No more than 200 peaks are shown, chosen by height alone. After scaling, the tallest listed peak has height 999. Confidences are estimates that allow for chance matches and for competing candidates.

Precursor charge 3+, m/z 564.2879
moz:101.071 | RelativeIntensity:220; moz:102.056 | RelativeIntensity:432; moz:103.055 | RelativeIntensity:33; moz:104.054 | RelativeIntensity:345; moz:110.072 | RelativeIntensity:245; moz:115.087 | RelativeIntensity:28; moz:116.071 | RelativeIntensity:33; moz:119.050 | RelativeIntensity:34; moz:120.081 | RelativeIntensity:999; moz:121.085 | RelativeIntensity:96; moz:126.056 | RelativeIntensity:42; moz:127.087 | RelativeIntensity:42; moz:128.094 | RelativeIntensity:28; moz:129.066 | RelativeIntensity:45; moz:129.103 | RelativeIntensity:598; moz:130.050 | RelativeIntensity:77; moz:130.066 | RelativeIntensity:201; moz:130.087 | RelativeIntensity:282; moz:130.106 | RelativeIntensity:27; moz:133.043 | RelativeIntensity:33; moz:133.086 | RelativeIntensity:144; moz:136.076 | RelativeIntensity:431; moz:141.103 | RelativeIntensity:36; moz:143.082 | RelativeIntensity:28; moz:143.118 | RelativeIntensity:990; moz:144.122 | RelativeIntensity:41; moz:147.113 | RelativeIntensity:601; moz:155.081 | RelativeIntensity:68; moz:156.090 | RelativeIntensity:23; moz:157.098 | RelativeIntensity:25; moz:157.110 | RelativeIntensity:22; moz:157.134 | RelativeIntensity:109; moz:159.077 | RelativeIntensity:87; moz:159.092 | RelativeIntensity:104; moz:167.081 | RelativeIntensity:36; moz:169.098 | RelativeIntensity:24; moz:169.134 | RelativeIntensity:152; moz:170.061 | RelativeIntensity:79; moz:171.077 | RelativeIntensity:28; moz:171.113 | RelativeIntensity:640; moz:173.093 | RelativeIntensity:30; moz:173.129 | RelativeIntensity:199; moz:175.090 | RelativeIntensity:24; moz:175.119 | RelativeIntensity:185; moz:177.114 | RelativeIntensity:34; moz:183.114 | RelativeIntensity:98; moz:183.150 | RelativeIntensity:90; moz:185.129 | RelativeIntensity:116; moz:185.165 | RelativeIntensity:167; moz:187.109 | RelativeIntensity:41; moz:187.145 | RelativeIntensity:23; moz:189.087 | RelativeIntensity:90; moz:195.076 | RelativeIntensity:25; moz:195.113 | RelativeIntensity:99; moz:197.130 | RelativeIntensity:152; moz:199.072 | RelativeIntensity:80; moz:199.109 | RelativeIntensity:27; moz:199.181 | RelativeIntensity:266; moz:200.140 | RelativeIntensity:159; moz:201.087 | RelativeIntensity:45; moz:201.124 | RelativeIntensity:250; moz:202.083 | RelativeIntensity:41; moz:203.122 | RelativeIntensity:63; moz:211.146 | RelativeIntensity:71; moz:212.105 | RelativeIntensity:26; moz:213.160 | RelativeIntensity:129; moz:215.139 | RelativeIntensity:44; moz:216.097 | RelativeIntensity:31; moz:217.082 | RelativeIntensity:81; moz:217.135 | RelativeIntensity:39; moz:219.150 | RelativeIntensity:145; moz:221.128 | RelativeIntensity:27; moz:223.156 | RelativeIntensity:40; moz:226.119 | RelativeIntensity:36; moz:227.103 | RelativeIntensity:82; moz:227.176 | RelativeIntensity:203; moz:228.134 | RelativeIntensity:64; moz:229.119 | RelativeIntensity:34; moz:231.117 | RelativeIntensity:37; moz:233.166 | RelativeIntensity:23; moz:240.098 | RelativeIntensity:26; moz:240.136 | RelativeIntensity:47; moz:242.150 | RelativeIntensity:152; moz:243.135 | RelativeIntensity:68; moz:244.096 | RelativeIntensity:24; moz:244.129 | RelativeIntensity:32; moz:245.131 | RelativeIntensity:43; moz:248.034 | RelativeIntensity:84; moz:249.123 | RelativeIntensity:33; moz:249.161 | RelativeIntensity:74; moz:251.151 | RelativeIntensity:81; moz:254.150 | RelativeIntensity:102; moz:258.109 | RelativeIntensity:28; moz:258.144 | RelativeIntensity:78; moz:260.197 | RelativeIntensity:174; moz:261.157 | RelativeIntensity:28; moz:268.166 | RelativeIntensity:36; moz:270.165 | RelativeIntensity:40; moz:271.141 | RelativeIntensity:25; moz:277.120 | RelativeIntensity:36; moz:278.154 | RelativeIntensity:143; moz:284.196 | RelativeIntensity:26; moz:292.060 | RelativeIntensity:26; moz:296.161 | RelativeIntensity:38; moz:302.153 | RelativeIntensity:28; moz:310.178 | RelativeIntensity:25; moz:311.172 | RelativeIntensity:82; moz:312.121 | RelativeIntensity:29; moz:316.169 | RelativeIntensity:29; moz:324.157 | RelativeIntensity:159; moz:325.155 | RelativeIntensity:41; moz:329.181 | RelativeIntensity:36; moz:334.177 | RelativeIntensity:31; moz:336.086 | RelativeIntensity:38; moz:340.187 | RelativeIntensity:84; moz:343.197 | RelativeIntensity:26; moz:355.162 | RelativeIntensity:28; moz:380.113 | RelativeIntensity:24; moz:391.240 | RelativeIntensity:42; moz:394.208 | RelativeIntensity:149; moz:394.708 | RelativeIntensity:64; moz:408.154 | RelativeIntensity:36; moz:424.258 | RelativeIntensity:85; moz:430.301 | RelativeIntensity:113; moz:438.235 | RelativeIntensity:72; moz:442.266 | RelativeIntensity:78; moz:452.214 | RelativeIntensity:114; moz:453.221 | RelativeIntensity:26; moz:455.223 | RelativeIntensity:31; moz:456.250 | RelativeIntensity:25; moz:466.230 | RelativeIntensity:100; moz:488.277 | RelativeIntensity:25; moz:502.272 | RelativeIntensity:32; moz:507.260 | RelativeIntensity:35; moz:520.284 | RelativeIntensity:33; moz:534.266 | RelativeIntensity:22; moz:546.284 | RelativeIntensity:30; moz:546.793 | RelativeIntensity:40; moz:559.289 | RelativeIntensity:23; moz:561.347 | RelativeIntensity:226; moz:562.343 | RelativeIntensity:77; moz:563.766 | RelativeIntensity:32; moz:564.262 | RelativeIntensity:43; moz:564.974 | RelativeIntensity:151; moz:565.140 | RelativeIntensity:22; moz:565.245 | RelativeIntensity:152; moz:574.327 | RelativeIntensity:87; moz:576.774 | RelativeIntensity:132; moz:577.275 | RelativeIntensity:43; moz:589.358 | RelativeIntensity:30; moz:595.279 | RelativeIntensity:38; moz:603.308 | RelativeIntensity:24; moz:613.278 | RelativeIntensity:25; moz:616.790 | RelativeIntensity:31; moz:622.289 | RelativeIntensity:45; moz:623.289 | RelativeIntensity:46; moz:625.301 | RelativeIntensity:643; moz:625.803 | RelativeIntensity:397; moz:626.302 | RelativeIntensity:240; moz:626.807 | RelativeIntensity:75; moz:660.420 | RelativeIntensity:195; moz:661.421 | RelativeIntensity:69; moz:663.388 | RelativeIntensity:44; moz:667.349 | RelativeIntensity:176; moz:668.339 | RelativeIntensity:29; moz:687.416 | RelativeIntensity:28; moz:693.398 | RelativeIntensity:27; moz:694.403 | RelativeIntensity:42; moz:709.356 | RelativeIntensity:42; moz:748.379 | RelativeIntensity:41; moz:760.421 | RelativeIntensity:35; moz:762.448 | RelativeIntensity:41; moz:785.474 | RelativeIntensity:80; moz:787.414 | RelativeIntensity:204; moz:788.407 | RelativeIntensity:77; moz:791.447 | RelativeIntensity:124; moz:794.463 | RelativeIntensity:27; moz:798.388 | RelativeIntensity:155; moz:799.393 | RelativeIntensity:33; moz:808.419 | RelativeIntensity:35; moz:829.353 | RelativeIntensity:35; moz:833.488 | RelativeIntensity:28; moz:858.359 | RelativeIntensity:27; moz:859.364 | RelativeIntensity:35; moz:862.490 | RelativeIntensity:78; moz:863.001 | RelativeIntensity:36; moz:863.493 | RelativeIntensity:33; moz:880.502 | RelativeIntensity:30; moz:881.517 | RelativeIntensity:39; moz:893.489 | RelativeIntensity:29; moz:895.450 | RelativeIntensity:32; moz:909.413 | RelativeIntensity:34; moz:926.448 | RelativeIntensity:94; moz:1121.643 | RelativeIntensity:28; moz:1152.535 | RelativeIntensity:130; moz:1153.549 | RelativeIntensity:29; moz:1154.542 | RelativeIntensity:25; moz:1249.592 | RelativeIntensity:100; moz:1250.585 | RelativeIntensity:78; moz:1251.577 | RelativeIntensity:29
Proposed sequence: AVASLPPEQMFELMK (confidence 90%)
Elemental formula: C76H123N17O22S2; Calculated monoisotopic mass: 1689.8470 Da; Mass error: -3.0 ppm; Intensity explained: 46%; Residues whose order the peaks leave open: A1-V2, P7-E8
Fragment annotation:
- 101.071: Imm-Q
- 102.056: Imm-E
- 104.054: Imm-M
- 120.081: Imm-F
- 121.085: Imm-F iso1
- 129.103: y(1)-H2O
- 130.087: y(1)-NH3
- 143.118: a(2)
- 144.122: a(2) iso1
- 147.113: y(1)
- 171.113: b(2)
- 240.136: int. VAS-H2O
- 242.150: b(3)
- 258.144: int. VAS
- 278.154: y(2)
- 311.172: b(4)-H2O
- 324.157: int. PPE
- 329.181: b(4)
- 334.177: y(5)++
- 355.162: int. PEQ
- 391.240: y(3)
- 424.258: b(5)-H2O
- 442.266: b(5)
- 452.214: int. PPEQ
- 453.221: int. PPEQ iso1
- 502.272: y(4)-H2O
- 520.284: y(4)
- 576.774: y(9)++
- 577.275: y(9)++ iso1
- 616.790: y(10)-NH3++
- 625.301: y(10)++
- 625.803: y(10)++ iso1
- 626.302: y(10)++ iso2
- 626.807: y(10)++ iso3
- 667.349: y(5)
- 798.388: y(6)
- 799.393: y(6) iso1
- 909.413: y(7)-NH3
- 926.448: y(7)
- 1152.535: y(9)
- 1249.592: y(10)
- 1250.585: y(10) iso1

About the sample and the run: Sample organism: Homo sapiens. The sample: material: cell line; strain: TOV112D. The peptides result from digestion with trypsin. Note that fragmentation was by HCD.